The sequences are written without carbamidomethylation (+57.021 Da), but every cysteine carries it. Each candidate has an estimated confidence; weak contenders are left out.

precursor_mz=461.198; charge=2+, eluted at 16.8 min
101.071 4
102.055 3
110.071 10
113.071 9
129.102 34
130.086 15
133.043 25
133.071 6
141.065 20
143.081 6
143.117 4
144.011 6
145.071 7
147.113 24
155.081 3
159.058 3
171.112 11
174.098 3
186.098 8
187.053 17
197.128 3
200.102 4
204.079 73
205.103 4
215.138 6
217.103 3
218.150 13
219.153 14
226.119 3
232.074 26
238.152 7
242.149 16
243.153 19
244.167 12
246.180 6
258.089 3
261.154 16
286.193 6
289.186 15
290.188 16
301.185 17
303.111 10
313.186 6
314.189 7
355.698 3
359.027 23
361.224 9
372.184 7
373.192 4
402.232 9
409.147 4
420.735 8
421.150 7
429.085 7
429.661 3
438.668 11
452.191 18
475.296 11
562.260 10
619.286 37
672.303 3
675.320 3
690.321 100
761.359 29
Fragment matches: 129.102 -> y1-18; 130.086 -> y1-17; 133.043 -> a1; 143.081 -> AA internal; 147.113 -> y1; 155.081 -> GP internal; 200.102 -> AAG internal; 204.079 -> a2; 232.074 -> b2; 244.167 -> y2; 301.185 -> y3; 303.111 -> b3; 402.232 -> y4; 452.191 -> prec-18^2+; 562.260 -> y5; 619.286 -> y6; 672.303 -> y7-18; 690.321 -> y7; 761.359 -> y8
Top hit: CAAGCTGPK
Estimated probability: 99%
Chemical formula: C35H60N12O13S2
Monoisotopic mass: 920.3844 Da
Protein match: Receptor tyrosine-protein kinase erbB-2 (ERBB2, P04626)
Protein positions: 240-248
Taxon: Homo sapiens
Neutral mass: 920.381 Da
Order taken from the database: none

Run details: Species: Homo sapiens. Sample conditions: material: colorectal tissue, microdissected cells (FFPE); clinical group: normal mucosa. These are HCD spectra.